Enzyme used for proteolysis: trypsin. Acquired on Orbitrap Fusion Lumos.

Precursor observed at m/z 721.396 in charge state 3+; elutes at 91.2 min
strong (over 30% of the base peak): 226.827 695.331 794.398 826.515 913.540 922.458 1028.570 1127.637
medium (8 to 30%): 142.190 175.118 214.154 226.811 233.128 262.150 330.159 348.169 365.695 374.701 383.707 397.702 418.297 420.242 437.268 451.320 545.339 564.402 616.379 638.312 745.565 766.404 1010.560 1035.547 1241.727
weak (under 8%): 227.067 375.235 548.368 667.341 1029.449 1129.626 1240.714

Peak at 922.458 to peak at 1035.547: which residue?
A residue mass of 113.084, that of leucine or isoleucine (L/I), matches the observed gap of 113.089.

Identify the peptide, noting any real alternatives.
{"[TMTpro]-DW[Dioxidation]GVQIVDSPLAGLLSR": 0.90}

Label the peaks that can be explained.
y(1) (175.118), y(2) (262.150), y(3) (375.235), b(1) (420.242), y(5) (545.339), y(6) (616.379), b(2) (638.312), a(3) (667.341), b(3) (695.331), a(4) (766.404), b(4) (794.398), y(8) (826.515), y(9) (913.540), b(5) (922.458), y(10)-H2O (1010.560), y(10) (1028.570), b(6) (1035.547), y(11) (1127.637), y(12) (1240.714)

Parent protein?
Thiol peroxidase (tpx, Q6MQY7), residues 115 to 131.

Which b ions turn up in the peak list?
b1, b2, b3, b4, b5 and b6.